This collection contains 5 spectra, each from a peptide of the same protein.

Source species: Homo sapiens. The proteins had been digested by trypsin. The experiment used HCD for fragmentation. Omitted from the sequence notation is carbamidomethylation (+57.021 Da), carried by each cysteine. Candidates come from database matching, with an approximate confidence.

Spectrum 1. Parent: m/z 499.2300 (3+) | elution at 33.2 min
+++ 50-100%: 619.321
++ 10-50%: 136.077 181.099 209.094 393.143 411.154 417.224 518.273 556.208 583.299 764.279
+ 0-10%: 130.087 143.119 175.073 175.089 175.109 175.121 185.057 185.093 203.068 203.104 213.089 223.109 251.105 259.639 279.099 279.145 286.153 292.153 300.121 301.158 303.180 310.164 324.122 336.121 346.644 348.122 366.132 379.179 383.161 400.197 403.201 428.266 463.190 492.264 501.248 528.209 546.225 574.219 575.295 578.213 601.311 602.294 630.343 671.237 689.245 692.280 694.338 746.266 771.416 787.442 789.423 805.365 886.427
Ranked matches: {"EPDSYDGITTNQR": 0.99}
What each peak is: y5 619.321; y4 518.273; y3 417.224; b2-18 209.094; b4-18 411.154; b7 764.279; imm. Y 136.077; DS-28 internal 175.073; y1 175.121; b7-18 746.266; y5^2 310.164; y2 303.180; b3-18 324.122; y5-17 602.294; SY-28 internal 223.109; y5-18^2 301.158; y3-17 400.197; b6-18 689.245; YDG internal 336.121; b5-18 574.219; DS internal 203.068; TT internal 203.104; y2-17 286.153; PDSYD internal 578.213; PDS internal 300.121; y5-18 601.311; y7-18 771.416; DSY internal 366.132; TT-28 internal 175.109; y7 789.423; DSY-18 internal 348.122; SY internal 251.105; y4-17 501.248; YD internal 279.099; DS-18 internal 185.057; y4^2 259.639; PD internal 213.089; PD-28 internal 185.093

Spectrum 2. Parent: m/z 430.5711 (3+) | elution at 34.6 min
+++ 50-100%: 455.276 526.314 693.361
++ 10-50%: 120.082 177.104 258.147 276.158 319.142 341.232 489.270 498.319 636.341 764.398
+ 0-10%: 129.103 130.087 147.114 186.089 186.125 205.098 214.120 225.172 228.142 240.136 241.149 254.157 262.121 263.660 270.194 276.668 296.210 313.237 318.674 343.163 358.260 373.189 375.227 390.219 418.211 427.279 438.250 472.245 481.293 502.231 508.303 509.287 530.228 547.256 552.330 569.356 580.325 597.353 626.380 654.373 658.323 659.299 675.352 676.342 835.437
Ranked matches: {"RLANAAGFNVEK": 0.99}
What each peak is: b5 526.314; b4 455.276; y6 693.361; a5 498.319; y4 489.270; GFN internal 319.142; imm. F 120.082; y5 636.341; y2 276.158; y7 764.398; b3 341.232; y2-18 258.147; GF-28 internal 177.104; b7 654.373; y3 375.227; b5-17 509.287; GF internal 205.098; b5^2 263.660; FN internal 262.121; a4 427.279; GFNV internal 418.211; y1 147.114; b2 270.194; a6 569.356; b6 597.353; y4-17 472.245; NV-28 internal 186.125; NV internal 214.120; y1-18 129.103; y1-17 130.087; AN internal 186.089; b6-17 580.325; y6-17 676.342; NVE internal 343.163; b4^2 228.142; y5^2 318.674; a7 626.380; a3 313.237; b4-17 438.250; y8 835.437; b5-18 508.303; y6-18 675.352

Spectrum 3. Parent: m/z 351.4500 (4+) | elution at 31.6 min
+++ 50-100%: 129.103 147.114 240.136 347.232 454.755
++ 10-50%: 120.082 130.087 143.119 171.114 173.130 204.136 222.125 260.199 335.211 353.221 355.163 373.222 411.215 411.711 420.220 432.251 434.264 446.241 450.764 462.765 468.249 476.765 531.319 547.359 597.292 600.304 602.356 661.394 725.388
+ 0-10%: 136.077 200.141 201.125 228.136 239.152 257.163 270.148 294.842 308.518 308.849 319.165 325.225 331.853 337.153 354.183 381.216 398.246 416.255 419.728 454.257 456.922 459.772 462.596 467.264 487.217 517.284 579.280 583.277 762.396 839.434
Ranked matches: {"QKIDEKNLSSIK": 0.90}
What each peak is: y1-18 129.103; y1 147.114; y3 347.232; b2-17 240.136; y4 434.264; y1-17 130.087; b2-18^2 120.082; b4-17 468.249; LS-28 internal 173.130; b7-17^2 420.220; b3-17 353.221; b6-17 725.388; y6 661.394; y2 260.199; b5-17 597.292; y8-18^2 450.764; b8-17^2 476.765; LS internal 201.125; y9^2 517.284; b7-17 839.434; y8^2 459.772; b4-18 467.264; b7-18^2 419.728; NL-28 internal 200.141; y4-18 416.255; b2-18 239.152; DEKN internal 487.217; b2 257.163; NL internal 228.136

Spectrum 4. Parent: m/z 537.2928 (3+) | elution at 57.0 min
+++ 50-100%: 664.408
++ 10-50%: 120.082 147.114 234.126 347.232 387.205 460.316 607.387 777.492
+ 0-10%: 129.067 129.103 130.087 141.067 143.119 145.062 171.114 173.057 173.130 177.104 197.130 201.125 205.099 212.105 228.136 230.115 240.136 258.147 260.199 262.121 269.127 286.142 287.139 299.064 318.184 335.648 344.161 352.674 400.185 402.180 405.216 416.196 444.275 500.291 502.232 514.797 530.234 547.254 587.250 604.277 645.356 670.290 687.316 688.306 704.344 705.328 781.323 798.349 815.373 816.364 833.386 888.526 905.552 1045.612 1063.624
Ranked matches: {"DGLNFGTQIGFISIK": 0.99}
What each peak is: y6 664.408; y7 777.492; y3 347.232; imm. F 120.082; y4 460.316; y5 607.387; NF-28 internal 234.126; y1 147.114; b3 286.142; b5 547.254; b8-17 816.364; GFIS internal 405.216; b4 400.185; y2 260.199; y8-17 888.526; b8-18 815.373; NF internal 262.121; IGF internal 318.184; b7-18 687.316; b7-17 688.306; FG-28 internal 177.104; b2 173.057; y8-18^2 444.275; b5-17 530.234; FG internal 205.099; b8 833.386; a3 258.147; y10 1063.624; b6-17 587.250; y1-18 129.103; b7 705.328; a2 145.062; y1-17 130.087; b6 604.277; LN internal 228.136; y8 905.552; GTQ internal 287.139; IS internal 201.125; GTQ-18 internal 269.127; TQ internal 230.115; GL-28 internal 143.119; IS-28 internal 173.130; TQ-18 internal 212.105; y10-18 1045.612; GL internal 171.114

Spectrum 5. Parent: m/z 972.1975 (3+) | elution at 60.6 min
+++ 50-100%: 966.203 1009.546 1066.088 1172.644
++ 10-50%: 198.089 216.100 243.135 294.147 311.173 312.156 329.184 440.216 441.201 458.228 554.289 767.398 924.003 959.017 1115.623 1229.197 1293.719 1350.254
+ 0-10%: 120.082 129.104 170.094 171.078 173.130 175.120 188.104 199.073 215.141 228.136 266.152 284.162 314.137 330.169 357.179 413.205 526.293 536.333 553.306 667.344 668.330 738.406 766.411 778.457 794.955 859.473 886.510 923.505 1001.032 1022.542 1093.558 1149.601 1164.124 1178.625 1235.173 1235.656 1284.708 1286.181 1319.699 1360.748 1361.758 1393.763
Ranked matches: {"QSIEINVITAQELRGIQNEIETFLR": 0.99}
What each peak is: y20^2 1172.644; y18^2 1066.088; parent-18^3 966.203; y17^2 1009.546; y21^2 1229.197; y22^2 1293.719; b4-17 441.201; y19^2 1115.623; y23^2 1350.254; b7-17 767.398; b2 216.100; b4-18 440.216; y16^2 959.017; b3-18 311.173; b4 458.228; b2-18 198.089; IE internal 243.135; b3-17 312.156; b3 329.184; b5-17 554.289; y15^2+i 924.003; y1 175.120; y15^2 923.505; b6-17 668.330; y13^2 794.955; y24^2 1393.763; b5-18 553.306; y20-17^2 1164.124; a2 188.104; b7-18 766.411; y6 778.457; y9 1149.601; y11 1319.699; y22-18^2 1284.708; SIE internal 330.169; b6-18 667.344; imm. F 120.082; y14^2 859.473; y12^2 738.406; b2-17 199.073; IN internal 228.136; IT internal 215.141; EIN internal 357.179; y17-17^2 1001.032

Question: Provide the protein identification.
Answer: Purine nucleoside phosphorylase LACC1 (LACC1, Q8IV20).

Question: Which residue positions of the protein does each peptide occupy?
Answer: QKIDEKNLSSIK (93-104), QSIEINVITAQELRGIQNEIETFLR (145-169), RLANAAGFNVEK (231-242), EPDSYDGITTNQR (261-273), DGLNFGTQIGFISIK (415-429).

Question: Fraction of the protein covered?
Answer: Sequence coverage is 18% (77 of 430 residues).